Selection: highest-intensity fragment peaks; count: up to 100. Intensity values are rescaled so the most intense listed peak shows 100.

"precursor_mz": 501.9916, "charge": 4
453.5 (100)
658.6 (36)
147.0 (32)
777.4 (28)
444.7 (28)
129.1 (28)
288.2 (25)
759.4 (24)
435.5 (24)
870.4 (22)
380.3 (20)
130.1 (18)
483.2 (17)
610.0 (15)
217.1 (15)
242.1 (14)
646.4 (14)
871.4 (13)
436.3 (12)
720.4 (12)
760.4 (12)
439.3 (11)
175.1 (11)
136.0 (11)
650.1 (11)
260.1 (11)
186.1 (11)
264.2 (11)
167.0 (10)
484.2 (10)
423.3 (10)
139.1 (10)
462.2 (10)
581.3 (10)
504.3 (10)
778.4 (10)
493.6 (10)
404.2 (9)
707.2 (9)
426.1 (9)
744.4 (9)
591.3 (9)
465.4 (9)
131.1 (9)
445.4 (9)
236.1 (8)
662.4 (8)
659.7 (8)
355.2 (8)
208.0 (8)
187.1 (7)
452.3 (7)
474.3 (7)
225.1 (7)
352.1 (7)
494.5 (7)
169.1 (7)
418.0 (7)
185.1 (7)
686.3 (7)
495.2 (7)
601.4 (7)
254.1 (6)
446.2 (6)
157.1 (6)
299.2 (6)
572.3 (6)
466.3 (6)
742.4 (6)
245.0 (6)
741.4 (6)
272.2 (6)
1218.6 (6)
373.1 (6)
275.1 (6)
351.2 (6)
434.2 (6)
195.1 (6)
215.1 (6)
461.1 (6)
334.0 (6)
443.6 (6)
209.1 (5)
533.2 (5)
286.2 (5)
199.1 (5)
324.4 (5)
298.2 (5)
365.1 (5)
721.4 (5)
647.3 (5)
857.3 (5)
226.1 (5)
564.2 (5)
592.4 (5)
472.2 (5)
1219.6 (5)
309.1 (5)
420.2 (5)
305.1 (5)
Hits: {"IQPSS[Phospho]PPPNHPSNHLFR": "probable", "IQPS[Phospho]SPPPNHPSNHLFR": "unlikely"}
Same sequence; the site is what is uncertain.
Modified residues: phosphorylation on S5 | Chemical formula: C86H130N27O27P | Monoisotopic mass: 2003.9367 Da | Backbone bonds with an ion: 10 of 16 | Precursor neutral mass: 2003.937 Da
Interpreted peaks (best match): y1-H2O (157.1), y1 (175.1), b2-NH3 (225.1), b2 (242.1), y2-NH3 (305.1), b4 (426.1), y11 3+ (439.3), y8 2+ (504.3), y4 (572.3), y10 2+ (610.0), y11 2+ (658.6), y5 (686.3), y12 2+ (707.2), y13-H3PO4 2+ (741.4), y7 (870.4), y7 isotope (871.4), y10 (1218.6), y10 isotope (1219.6)

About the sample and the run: The specimen is from Mus musculus. The mass spectrometer used for acquisition was Orbitrap Fusion Lumos. MS2 resolution: low (0.5 m/z tolerance).